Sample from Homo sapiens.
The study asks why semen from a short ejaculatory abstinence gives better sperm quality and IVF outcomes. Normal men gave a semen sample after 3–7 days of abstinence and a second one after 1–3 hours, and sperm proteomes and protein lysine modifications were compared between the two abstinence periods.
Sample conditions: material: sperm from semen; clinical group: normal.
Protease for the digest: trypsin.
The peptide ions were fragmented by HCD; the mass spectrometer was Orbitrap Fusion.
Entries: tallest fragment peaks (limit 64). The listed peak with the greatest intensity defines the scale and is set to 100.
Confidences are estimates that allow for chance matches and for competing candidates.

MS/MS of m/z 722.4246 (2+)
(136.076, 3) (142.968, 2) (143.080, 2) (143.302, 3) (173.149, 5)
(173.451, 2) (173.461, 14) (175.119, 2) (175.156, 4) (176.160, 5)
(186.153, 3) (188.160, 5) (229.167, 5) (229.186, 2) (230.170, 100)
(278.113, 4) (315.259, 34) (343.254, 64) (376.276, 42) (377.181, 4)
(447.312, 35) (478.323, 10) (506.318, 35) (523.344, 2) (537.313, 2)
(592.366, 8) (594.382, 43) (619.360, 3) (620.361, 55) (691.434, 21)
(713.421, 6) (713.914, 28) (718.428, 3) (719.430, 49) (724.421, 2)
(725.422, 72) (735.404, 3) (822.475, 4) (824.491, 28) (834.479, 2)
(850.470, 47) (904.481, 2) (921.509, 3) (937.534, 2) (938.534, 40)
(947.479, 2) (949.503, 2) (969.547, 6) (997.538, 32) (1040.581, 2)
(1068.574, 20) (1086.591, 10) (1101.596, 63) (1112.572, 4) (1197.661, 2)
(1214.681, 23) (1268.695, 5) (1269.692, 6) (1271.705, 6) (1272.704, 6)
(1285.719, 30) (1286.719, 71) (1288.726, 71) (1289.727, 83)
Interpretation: [TMT6plex]-LYNVMFAK[TMT6plex] (0.99)
Elemental formula: C63[13C]8H112N12[15N]2O15S
Calculated mass: 1442.8361 Da
Mass error: -1.0 ppm
Cleavages seen: 7 of 7
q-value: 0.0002
Neutral mass: 1442.835 Da
Order not fixed by the main ion series: none
What each peak is:
230.170,whole tag
725.422,y4
343.254,b1
1101.596,y7
620.361,b3
719.430,b4
850.470,b5
594.382,y3
376.276,y1
938.534,y6
447.312,y2
506.318,b2
315.259,a1
997.538,b6
713.914,p-NH3++
824.491,y5
691.434,a4
1068.574,b7
478.323,a2
592.366,a3
713.421,p-H2O++
969.547,a6
822.475,a5
377.181,YNV internal
278.113,YN internal
921.509,y6-NH3
136.076,immonium Y
1040.581,a7